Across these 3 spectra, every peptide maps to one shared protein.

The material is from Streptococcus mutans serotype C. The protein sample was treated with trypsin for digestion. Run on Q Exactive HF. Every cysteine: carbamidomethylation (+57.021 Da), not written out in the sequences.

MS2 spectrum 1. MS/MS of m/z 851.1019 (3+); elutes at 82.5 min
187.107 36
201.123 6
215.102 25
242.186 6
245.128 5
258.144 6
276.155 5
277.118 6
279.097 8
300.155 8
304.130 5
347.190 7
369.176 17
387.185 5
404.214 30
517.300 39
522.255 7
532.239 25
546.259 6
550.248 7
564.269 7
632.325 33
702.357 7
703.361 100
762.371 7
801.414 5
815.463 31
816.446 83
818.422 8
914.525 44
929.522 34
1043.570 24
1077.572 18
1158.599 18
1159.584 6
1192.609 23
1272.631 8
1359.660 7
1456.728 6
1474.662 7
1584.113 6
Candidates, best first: {"LKATNSSLVYDSNN[Deamidated]NLIADLGAEK": "fairly high, 90%"}
Ions assigned: 201.12 SL internal, 242.19 b2, 258.14 y2-H2O, 276.16 y2, 279.10 YD internal, 300.16 IAD internal, 347.19 y3, 387.19 y4-NH3, 404.21 y4, 517.30 y5, 632.33 y6, 703.36 y7, 815.46 b8, 816.45 y8, 914.53 b9, 929.52 y9, 1043.57 y10, 1158.60 y11, 1192.61 b11, 1272.63 y12, 1359.66 y13

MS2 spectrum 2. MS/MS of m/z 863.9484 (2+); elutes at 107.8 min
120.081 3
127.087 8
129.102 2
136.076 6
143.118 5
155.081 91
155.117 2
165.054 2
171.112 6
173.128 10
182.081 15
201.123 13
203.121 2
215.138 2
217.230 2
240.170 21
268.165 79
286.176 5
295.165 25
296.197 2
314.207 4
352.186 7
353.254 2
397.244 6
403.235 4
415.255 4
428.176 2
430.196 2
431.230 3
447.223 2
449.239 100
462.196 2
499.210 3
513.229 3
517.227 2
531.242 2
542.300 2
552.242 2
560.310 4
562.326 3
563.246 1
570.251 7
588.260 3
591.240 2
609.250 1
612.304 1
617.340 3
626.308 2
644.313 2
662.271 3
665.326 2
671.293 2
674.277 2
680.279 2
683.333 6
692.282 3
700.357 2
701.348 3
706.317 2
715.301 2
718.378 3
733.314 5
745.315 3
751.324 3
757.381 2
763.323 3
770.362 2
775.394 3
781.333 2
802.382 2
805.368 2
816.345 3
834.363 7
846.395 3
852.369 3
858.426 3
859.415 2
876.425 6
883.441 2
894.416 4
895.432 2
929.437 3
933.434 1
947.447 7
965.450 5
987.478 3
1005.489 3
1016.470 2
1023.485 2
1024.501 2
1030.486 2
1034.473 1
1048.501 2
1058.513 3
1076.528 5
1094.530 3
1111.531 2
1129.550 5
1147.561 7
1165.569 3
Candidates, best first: {"TVLTYGTGTEAAIPGLY": "high, 99%"}
Ions assigned: 136.08 immonium Y, 173.13 a2, 182.08 y1, 201.12 b2, 268.17 IPG internal, 295.17 y2, 296.20 b3-H2O, 314.21 b3, 352.19 y3, 397.24 b4-H2O, 415.26 b4, 431.23 y4-H2O, 449.24 y4, 560.31 b5-H2O, 562.33 y5, 718.38 b7-H2O, 775.39 b8-H2O, 1005.49 b10-H2O, 1076.53 b11-H2O, 1094.53 b11, 1147.56 b12-H2O, 1165.57 b12

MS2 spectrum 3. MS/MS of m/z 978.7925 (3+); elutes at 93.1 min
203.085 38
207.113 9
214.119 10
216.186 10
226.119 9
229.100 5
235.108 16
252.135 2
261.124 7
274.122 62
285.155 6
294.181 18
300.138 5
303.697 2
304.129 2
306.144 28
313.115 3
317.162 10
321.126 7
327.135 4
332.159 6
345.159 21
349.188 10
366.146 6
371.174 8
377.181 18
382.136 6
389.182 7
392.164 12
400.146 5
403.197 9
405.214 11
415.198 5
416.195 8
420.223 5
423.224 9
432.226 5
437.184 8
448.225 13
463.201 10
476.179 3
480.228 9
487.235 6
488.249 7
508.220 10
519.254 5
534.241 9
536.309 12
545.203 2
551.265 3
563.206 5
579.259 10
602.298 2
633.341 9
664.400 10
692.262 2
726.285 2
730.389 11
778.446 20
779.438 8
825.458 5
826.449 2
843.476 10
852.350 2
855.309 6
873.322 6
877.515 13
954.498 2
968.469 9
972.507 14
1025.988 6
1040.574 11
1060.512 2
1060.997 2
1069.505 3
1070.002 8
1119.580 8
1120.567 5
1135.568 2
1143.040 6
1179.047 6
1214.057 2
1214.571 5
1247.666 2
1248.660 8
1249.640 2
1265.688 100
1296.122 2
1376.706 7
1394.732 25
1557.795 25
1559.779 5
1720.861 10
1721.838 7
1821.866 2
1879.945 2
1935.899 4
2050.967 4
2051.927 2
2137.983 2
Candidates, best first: {"MAAAYAAFSN[Deamidated]GGTYYEPQYVNKIEFK": "high, 98%"}
Ions assigned: 203.09 b2, 207.11 AY-CO internal, 214.12 VN internal, 226.12 PQ internal, 235.11 AY internal, 274.12 b3, 294.18 y2, 306.14 AAY internal, 317.16 a4, 327.14 YY internal, 345.16 b4, 377.18 YVN internal, 389.18 PQY internal, 405.21 y3-H2O, 423.22 y3, 480.23 a5, 488.25 PQYV internal, 508.22 b5, 536.31 y4, 551.27 a6, 579.26 b6, 633.34 y10²⁺, 664.40 y5, 730.39 PQYVNK internal, 778.45 y6, 877.52 y7, 968.47 y16²⁺, 1025.99 y17²⁺, 1040.57 y8, 1060.51 y18-H2O²⁺, 1061.00 y18-NH3²⁺, 1069.51 y18²⁺, 1143.04 y19²⁺, 1247.67 y10-H2O, 1248.66 y10-NH3, 1265.69 y10, 1376.71 y11-H2O, 1394.73 y11, 1557.80 y12, 1720.86 y13, 2050.97 y17, 2137.98 y18

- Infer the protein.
  Penicillin-binding protein PBP1A (pbp1a, A0AAX1K0V0).

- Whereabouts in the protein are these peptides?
  LKATNSSLVYDSNNNLIADLGAEK (77-100), MAAAYAAFSNGGTYYEPQYVNKIEFK (513-538), TVLTYGTGTEAAIPGLY (567-583).

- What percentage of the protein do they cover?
  The protein has 743 residues and they cover 67 of them (9%).